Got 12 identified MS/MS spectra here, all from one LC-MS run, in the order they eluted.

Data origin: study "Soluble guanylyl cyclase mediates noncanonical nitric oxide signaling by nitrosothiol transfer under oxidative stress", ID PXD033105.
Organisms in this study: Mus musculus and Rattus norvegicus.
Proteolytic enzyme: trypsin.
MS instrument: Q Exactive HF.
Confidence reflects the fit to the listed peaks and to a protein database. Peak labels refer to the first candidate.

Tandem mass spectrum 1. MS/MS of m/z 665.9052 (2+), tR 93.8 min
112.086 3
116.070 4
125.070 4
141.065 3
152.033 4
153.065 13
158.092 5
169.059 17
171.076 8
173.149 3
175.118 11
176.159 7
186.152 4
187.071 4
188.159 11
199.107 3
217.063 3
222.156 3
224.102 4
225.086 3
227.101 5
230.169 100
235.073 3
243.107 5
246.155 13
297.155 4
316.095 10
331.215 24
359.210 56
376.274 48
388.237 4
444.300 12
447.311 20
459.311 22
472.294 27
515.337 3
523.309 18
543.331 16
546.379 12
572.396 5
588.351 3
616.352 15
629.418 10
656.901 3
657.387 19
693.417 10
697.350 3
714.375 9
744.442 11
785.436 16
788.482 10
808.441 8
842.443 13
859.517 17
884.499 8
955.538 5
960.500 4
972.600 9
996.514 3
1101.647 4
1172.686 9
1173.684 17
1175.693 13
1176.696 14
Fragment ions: y1 376.274 | y2 447.311 | y3 546.379 | y5 788.482 | y6 859.517 | y7 972.600 | b1 359.210 | b2 472.294 | b3 543.331 | b5 785.436 | b6 884.499 | b7 955.538 | a1 331.215 | a2 444.300 | a3 515.337 | prec-H2O 2+ 656.901 | int(NQ) 243.107 | cleaved tag 230.169
Candidate peptides:
1. [+229.1629]-ELANQVAK[+229.1629]: 0.99
Modified residues: a TMT 6/10/11-plex tag on the N-terminus and a TMT 6/10/11-plex tag on K8
Precursor error: -4.8 ppm
Intensity explained: 51%
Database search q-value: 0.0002
Neutral mass: 1329.796 Da

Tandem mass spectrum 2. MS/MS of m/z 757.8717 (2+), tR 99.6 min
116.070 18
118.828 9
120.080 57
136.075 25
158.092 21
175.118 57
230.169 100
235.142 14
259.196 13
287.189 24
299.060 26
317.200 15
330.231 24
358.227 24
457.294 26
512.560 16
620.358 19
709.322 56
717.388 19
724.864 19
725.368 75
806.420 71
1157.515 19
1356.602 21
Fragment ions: y1 175.118 | y6 709.322 | y10 1157.515 | b1 287.189 | b2 358.227 | b3 457.294 | b4 620.358 | b6 806.420 | y1-NH3 158.092 | a1 259.196 | a2 330.231 | imm(F) 120.080 | imm(Y) 136.075 | cleaved tag 230.169
Candidate peptides:
1. [+229.1629]-GAVYADSGNFER: 0.99
Modified residues: a TMT 6/10/11-plex tag on the N-terminus
Precursor error: -5.0 ppm
Intensity explained: 70%
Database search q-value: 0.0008
Neutral mass: 1513.729 Da

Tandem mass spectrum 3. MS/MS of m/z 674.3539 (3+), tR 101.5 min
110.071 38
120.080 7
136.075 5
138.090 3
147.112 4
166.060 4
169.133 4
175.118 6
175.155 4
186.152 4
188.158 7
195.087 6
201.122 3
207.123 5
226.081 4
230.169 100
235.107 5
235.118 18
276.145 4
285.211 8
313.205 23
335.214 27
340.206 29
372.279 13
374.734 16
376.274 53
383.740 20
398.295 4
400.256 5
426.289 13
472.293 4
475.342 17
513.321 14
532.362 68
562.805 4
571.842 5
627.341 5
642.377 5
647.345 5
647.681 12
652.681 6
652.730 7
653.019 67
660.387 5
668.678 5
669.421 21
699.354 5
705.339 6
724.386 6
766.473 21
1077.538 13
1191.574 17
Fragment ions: y1 376.274 | y2 475.342 | y3 532.362 | y4 669.421 | y4 2+ 335.214 | y5 766.473 | y5 2+ 383.740 | b4 724.386 | b2-CH4SO 426.289 | b3-CH4SO 513.321 | b4-CH4SO 660.387 | b9-CH4SO 1077.538 | b10-CH4SO 1191.574 | prec-CH4SO 3+ 653.019 | prec-NH3 3+ 668.678 | imm(H) 110.071 | imm(F) 120.080 | cleaved tag 230.169
Candidate peptides:
1. [+229.1629]-M[+15.9949]ISFSSGGENPHGVK[+229.1629]: 0.90
Modified residues: a TMT 6/10/11-plex tag on the N-terminus, oxidation on M1 and a TMT 6/10/11-plex tag on K15
Precursor error: -2.7 ppm
Intensity explained: 68%
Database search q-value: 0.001
Neutral mass: 2020.040 Da

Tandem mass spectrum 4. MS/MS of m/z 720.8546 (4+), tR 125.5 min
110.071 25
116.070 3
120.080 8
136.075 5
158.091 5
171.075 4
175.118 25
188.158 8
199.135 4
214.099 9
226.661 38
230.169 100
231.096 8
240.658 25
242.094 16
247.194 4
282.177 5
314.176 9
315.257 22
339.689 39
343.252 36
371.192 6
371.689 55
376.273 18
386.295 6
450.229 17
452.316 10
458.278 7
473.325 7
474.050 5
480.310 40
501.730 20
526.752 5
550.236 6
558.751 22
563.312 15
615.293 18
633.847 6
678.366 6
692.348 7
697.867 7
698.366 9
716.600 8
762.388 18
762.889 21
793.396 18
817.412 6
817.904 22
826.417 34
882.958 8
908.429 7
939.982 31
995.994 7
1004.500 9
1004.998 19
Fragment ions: y1 175.118 | y4 450.229 | y5 563.312 | y6 692.348 | y7 793.396 | y8 908.429 | y10 2+ 697.867 | y11 2+ 762.388 | y12 2+ 826.417 | y13 2+ 882.958 | y14 2+ 939.982 | y15 2+ 1004.500 | b1 343.252 | b2 480.310 | b2 2+ 240.658 | b3 2+ 314.176 | b4 2+ 371.689 | b6 2+ 501.730 | b7 2+ 558.751 | b8 2+ 615.293 | y1-NH3 158.091 | y12-H2O 2+ 817.412 | y12-NH3 2+ 817.904 | y15-NH3 2+ 995.994 | b7-NH3 2+ 550.236 | a1 315.257 | a2 452.316 | prec-NH3 4+ 716.600 | int(TE) 231.096 | int(LQE) 371.192 | imm(H) 110.071 | cleaved tag 230.169 | y10 2+ 13C 698.366 | y11 2+ 13C 762.889 | y15 2+ 13C 1004.998
Candidate peptides:
1. [+229.1629]-LHM[+15.9949]DMENLQEEK[+229.1629]DTEISSTR: 0.98
Modified residues: a TMT 6/10/11-plex tag on the N-terminus, oxidation on M3 and a TMT 6/10/11-plex tag on K12
Precursor error: -5.3 ppm
Intensity explained: 77%
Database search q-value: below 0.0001
Neutral mass: 2879.389 Da

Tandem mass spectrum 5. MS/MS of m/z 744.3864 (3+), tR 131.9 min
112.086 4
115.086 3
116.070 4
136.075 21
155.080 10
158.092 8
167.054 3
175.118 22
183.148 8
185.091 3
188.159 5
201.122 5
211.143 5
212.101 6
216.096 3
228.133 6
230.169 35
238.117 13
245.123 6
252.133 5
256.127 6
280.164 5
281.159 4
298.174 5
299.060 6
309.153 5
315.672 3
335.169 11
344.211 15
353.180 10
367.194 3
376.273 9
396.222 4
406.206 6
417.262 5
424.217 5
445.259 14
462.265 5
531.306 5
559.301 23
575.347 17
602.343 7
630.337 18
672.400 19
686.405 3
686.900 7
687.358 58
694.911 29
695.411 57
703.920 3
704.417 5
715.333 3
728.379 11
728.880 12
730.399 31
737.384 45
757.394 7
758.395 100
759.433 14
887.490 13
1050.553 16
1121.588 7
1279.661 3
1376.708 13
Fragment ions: y1 175.118 | y4 462.265 | y5 575.347 | y6 672.400 | y7 759.433 | y8 887.490 | y9 1050.553 | y10 1121.588 | y12 1279.661 | y13 1376.708 | y14 2+ 737.384 | b1 344.211 | b2 445.259 | b3 559.301 | b4 630.337 | b5 687.358 | b6 758.395 | y1-NH3 158.092 | y2-NH3 245.123 | y14-H2O 2+ 728.379 | a2 417.262 | a3 531.306 | a4 602.343 | a6 730.399 | int(PG) 155.080 | int(PL-CO) 183.148 | int(SP) 185.091 | int(LS) 201.122 | int(PL) 211.143 | int(TN) 216.096 | int(PGT-H2O) 238.117 | int(PPG) 252.133 | int(PGT) 256.127 | int(SPL-H2O) 280.164 | int(SPL) 298.174 | int(PPGT) 353.180 | int(PPGTA) 424.217 | imm(R-NH3) 112.086 | imm(Y) 136.075 | cleaved tag 230.169 | y14-H2O 2+ 13C 728.880
Candidate peptides:
1. [+229.1629]-NTNAGAPPGTAYQSPLSLSR: 0.99
Modified residues: a TMT 6/10/11-plex tag on the N-terminus
Precursor error: -7.7 ppm
Intensity explained: 77%
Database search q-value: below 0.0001
Neutral mass: 2230.137 Da

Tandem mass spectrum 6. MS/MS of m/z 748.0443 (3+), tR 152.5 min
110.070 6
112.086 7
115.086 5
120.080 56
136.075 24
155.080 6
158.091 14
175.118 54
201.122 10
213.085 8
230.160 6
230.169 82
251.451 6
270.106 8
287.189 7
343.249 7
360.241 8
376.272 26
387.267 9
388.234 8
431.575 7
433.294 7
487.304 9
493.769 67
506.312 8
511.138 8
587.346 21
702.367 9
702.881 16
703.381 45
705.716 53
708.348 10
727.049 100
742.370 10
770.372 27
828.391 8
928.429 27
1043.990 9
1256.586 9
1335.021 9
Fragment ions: y1 175.118 | y3 387.267 | y5 587.346 | y6 702.367 | y9 2+ 493.769 | y14 2+ 770.372 | b1 287.189 | b2 388.234 | b3 487.304 | b5 703.381 | b10 1256.586 | b14 2+ 828.391 | b16 2+ 928.429 | y1-NH3 158.091 | a2 360.241 | prec-NH3 3+ 742.370 | int(TV) 201.122 | imm(R-NH3) 112.086 | imm(F) 120.080 | cleaved tag 230.169
Candidate peptides:
1. [+229.1629]-GTVTDFSGFDGRADAEVLR: 0.99
Modified residues: a TMT 6/10/11-plex tag on the N-terminus
Precursor error: -5.3 ppm
Intensity explained: 60%
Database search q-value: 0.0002
Neutral mass: 2241.111 Da

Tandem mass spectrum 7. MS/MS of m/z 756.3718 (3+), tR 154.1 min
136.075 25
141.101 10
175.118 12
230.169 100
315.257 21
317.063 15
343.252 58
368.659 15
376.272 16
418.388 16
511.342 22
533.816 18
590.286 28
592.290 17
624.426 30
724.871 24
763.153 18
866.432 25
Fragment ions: y1 175.118 | y5 590.286 | y7 866.432 | b1 343.252 | b3 511.342 | b4 624.426 | a1 315.257 | imm(Y) 136.075 | cleaved tag 230.169
Candidate peptides:
1. [+229.1629]-LPAISDQDM[+15.9949]NAYLAEQSR: 0.90
Modified residues: a TMT 6/10/11-plex tag on the N-terminus and oxidation on M9
Precursor error: -7.4 ppm
Intensity explained: 68%
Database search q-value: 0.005
Neutral mass: 2266.094 Da

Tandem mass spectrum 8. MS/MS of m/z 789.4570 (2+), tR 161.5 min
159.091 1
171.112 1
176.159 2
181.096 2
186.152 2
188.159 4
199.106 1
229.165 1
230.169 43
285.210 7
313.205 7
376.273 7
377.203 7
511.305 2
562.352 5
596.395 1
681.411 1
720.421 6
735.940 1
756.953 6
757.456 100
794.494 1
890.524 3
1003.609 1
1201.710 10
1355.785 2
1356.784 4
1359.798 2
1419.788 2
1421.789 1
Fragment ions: y1 376.273 | y2 562.352 | y4 720.421 | y6 890.524 | y7 1003.609 | y9 1201.710 | b1 377.203 | b3-CH4SO 511.305 | b5-CH4SO 681.411 | b6-CH4SO 794.494 | prec-CH4SO 2+ 757.456 | imm(W) 159.091 | cleaved tag 230.169
Candidate peptides:
1. [+229.1629]-M[+15.9949]PTLGLGTWK[+229.1629]: 0.99
Modified residues: a TMT 6/10/11-plex tag on the N-terminus, oxidation on M1 and a TMT 6/10/11-plex tag on K10
Precursor error: -3.7 ppm
Intensity explained: 80%
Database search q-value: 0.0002
Neutral mass: 1576.899 Da

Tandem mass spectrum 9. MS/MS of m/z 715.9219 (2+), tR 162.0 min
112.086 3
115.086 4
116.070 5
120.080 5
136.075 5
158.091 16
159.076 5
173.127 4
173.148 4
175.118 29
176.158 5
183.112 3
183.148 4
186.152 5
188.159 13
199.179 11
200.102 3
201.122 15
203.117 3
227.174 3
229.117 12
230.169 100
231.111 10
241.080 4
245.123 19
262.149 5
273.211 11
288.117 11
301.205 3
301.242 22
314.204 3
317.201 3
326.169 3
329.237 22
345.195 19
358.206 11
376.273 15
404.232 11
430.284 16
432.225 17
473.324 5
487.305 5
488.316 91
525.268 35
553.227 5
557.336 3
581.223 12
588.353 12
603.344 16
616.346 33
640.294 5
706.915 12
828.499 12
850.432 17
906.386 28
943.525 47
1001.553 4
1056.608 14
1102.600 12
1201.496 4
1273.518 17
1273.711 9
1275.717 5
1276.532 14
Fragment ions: y1 175.118 | y2 262.149 | y4 488.316 | y5 603.344 | y9 1001.553 | y10 1102.600 | b1 329.237 | b2 430.284 | b3 487.305 | b4 616.346 | b6 828.499 | b7 943.525 | b8 1056.608 | y1-NH3 158.091 | y2-NH3 245.123 | y3-NH3 358.206 | a1 301.242 | a4 588.353 | prec-H2O 2+ 706.915 | int(TG) 159.076 | int(LS-CO) 173.127 | int(LS-H2O) 183.112 | int(IL-CO) 199.179 | int(LS) 201.122 | int(IL) 227.174 | int(EV) 229.117 | int(TGE) 288.117 | int(ILS) 314.204 | imm(R-NH3) 112.086 | cleaved tag 230.169
Candidate peptides:
1. [+229.1629]-VTGEVLDILSR: 0.99
Modified residues: a TMT 6/10/11-plex tag on the N-terminus
Precursor error: -3.6 ppm
Intensity explained: 65%
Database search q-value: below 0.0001
Neutral mass: 1429.829 Da

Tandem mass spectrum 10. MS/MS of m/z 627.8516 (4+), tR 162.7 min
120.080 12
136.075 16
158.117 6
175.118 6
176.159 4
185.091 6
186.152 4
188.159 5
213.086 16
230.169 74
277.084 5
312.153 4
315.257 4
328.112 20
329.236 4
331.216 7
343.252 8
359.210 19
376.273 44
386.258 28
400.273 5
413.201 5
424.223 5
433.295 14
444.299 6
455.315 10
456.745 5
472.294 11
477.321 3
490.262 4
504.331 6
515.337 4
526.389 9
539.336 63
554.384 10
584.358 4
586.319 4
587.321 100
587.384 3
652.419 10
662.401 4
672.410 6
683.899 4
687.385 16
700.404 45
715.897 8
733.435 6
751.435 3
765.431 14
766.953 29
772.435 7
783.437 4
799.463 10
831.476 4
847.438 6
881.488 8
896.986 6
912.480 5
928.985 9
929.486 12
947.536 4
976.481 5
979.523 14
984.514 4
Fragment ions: y1 376.273 | y2 539.336 | y3 652.419 | y6 979.523 | y6 2+ 490.262 | y9 2+ 766.953 | y10 2+ 831.476 | b1 359.210 | b2 472.294 | b3 587.321 | b4 700.404 | b5 847.438 | b6 976.481 | b8 2+ 715.897 | b9 2+ 765.431 | b12 2+ 928.985 | b5-CH4SO 783.437 | b6-CH4SO 912.480 | a1 331.216 | a2 444.299 | a4 672.410 | int(PD-CO) 185.091 | int(PD) 213.086 | int(M[+15.9949]E) 277.084 | int(VPD) 312.153 | int(PDD) 328.112 | int(PK[+229.1629]) 455.315 | int(PK[+229.1629]V) 554.384 | int(EPK[+229.1629]) 584.358 | int(PK[+229.1629]VPDD) 881.488 | imm(Y) 136.075 | cleaved tag 230.169 | b12 2+ 13C 929.486
Candidate peptides:
1. [+229.1629]-ELDIM[+15.9949]EPK[+229.1629]VPDDIYK[+229.1629]: 0.99
Modified residues: a TMT 6/10/11-plex tag on the N-terminus, oxidation on M5, a TMT 6/10/11-plex tag on K8 and a TMT 6/10/11-plex tag on K15
Precursor error: -1.1 ppm
Intensity explained: 74%
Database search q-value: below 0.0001
Neutral mass: 2507.377 Da

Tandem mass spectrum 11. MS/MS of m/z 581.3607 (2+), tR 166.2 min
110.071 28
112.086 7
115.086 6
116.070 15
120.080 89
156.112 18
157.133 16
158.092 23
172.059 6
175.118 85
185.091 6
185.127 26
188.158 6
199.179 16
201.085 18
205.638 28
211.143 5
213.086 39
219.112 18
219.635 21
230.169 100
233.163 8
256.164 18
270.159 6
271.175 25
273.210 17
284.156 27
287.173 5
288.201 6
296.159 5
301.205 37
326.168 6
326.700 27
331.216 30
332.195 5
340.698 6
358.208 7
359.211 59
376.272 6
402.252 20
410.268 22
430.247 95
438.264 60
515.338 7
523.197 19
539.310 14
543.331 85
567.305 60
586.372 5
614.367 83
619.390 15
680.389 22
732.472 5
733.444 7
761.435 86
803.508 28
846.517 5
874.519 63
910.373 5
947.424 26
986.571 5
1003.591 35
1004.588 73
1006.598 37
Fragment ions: y1 175.118 | y2 288.201 | y5 619.390 | y6 732.472 | y7 803.508 | b1 359.211 | b2 430.247 | b3 543.331 | b4 614.367 | b5 761.435 | b6 874.519 | y1-NH3 158.092 | y2-NH3 271.175 | a1 331.216 | a2 402.252 | a3 515.338 | a4 586.372 | a5 733.444 | int(AL-CO) 157.133 | int(AL) 185.127 | int(AF) 219.112 | int(ALA) 256.164 | int(LAF) 332.195 | imm(R-NH3) 112.086 | imm(F) 120.080 | cleaved tag 230.169
Candidate peptides:
1. [+229.1629]-EALAFIIR: 0.99
Modified residues: a TMT 6/10/11-plex tag on the N-terminus
Precursor error: -4.5 ppm
Intensity explained: 57%
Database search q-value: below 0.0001
Neutral mass: 1160.707 Da

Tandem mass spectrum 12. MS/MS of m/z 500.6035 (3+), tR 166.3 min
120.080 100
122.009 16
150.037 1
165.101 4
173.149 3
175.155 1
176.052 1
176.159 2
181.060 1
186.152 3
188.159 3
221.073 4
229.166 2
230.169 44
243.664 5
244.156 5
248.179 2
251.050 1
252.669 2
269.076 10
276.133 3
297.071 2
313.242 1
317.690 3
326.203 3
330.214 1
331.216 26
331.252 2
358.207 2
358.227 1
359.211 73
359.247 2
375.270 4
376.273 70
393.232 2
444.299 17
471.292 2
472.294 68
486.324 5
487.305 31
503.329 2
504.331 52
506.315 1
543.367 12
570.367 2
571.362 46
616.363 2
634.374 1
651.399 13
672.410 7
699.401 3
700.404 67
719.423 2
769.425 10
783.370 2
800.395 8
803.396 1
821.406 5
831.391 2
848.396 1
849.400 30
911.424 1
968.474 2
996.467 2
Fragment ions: y1 376.273 | y2 504.331 | y2 2+ 252.669 | y3 651.399 | y3 2+ 326.203 | y4 800.395 | b1 359.211 | b2 472.294 | b3 571.362 | b4 700.404 | b5 849.400 | b6 996.467 | y1-NH3 359.247 | y2-H2O 486.324 | y2-NH3 487.305 | y2-NH3 2+ 244.156 | y3-NH3 634.374 | y3-NH3 2+ 317.690 | y4-NH3 783.370 | y5-H2O 911.424 | b5-H2O 831.391 | a1 331.216 | a2 444.299 | a3 543.367 | a4 672.410 | a5 821.406 | a6 968.474 | int(C[+45.9877]F-CO) 269.076 | int(FQ) 276.133 | int(C[+45.9877]F) 297.071 | imm(F) 120.080 | cleaved tag 230.169
Candidate peptides:
1. [+229.1629]-ELVEC[+45.9877]FQK[+229.1629]: 0.99
Modified residues: a TMT 6/10/11-plex tag on the N-terminus, methylthio (MMTS) blocking on C5 and a TMT 6/10/11-plex tag on K8
Precursor error: -2.9 ppm
Intensity explained: 89%
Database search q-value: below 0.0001
Neutral mass: 1498.789 Da